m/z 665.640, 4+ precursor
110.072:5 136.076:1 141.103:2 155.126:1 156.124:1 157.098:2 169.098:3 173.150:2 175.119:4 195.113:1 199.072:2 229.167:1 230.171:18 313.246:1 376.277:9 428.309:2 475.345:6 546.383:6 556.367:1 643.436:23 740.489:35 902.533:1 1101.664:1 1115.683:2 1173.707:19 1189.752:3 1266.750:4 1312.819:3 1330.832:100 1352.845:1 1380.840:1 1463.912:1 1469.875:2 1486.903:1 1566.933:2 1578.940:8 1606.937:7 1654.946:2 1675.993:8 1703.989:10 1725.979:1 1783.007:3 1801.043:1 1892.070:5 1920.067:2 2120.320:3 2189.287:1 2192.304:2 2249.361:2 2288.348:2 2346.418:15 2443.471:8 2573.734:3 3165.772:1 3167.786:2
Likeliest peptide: (ac)-SSPPEGK(tmt)LETK(tmt)AGHPPAVK(tmt)
Reliability: 0.99
Formula: C111[13C]12H202N27[15N]3O34; Explained intensity: 46%; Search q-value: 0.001; Protein: Death-associated protein 1 (DAP, P51397); Protein positions: 2-20; Taxon: Homo sapiens; Precursor neutral mass: 2658.531 Da; Residues the ladder does not order: S1-S2, G6-E9, T10-K11
Ion assignments: [(110.072, "imm(H)"), (199.072, "b2-H2O"), (230.171, "whole tag"), (376.277, "y1"), (475.345, "y2"), (546.383, "y3"), (643.436, "y4"), (740.489, "y5"), (1173.707, "y16++"), (1463.912, "y10"), (1654.946, "b11"), (1725.979, "b12"), (1783.007, "b13"), (1892.070, "a14"), (1920.067, "b14"), (2120.320, "y14"), (2249.361, "y15"), (2346.418, "y16"), (2443.471, "y17")]

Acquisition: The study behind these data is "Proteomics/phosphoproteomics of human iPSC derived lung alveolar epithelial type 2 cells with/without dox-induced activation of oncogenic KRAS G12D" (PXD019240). Source species: Homo sapiens. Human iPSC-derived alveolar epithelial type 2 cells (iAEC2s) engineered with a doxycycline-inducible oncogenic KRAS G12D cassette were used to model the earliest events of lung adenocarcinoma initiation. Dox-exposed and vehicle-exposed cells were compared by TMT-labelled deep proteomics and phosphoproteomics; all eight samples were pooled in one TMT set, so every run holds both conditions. Sample conditions: strain: iPSC line with NKX2-1 GFP and SFTPC tdTomato reporters; material: iPSC-derived alveolar epithelial type 2 cells; genotype: doxycycline-inducible KRAS G12D in AAVS1; extract: whole proteome; tmt mix: doxycycline vs vehicle. The proteins underwent trypsin digestion. Mass spectrometer: Q Exactive HF-X. Fragment m/z values are singly charged equivalents where a charge could be assigned, and as recorded otherwise.